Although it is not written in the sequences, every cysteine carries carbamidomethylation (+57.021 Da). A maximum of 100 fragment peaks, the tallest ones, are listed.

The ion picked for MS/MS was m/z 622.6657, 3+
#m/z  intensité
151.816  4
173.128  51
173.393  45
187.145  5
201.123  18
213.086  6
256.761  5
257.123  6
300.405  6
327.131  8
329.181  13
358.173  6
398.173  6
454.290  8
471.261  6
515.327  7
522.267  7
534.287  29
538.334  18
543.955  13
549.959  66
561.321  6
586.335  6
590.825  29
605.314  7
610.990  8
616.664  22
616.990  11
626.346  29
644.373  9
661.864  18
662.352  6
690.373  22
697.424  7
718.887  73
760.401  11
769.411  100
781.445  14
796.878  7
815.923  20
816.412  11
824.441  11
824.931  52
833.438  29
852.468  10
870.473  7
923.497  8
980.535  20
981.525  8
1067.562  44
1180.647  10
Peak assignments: 515.327 y4 | 644.373 y5 | 852.468 y7 | 923.497 y8 | 980.535 y9 | 1067.562 y10 | 534.287 y10 2+ | 1180.647 y11 | 590.825 y11 2+ | 626.346 y12 2+ | 661.864 y13 2+ | 690.373 y14 2+ | 718.887 y15 2+ | 769.411 y16 2+ | 833.438 y17 2+ | 201.123 b2 | 329.181 b3 | 760.401 y16-H2O 2+ | 824.441 y17-H2O 2+ | 824.931 y17-NH3 2+ | 173.128 a2 | 616.664 p-H2O 3+ | 616.990 p-NH3 3+ | 257.123 GGAA internal
Possible identities:
  SLQTGGAAISGAAHELNIR, probability 99%
Molecular formula: C78H132N26O27; Intensity explained: 67%; Cleavages seen: 13 of 18; Source protein: Carbon monoxide dehydrogenase large chain (cutL3, A0A0D8FVU5); Location: 520-538; Species: Ferrimicrobium acidiphilum

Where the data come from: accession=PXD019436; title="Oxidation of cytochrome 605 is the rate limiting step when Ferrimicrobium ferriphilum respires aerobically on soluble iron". Sample source (organism): Ferrimicrobium acidiphilum DSM 19497. Recorded for this sample: run type: fraction series; strain: DSM 19497; material: cells; fraction: basic reverse phase fraction 09. The digest was prepared with trypsin. Fragmentation was carried out by HCD, with Orbitrap Fusion as the instrument.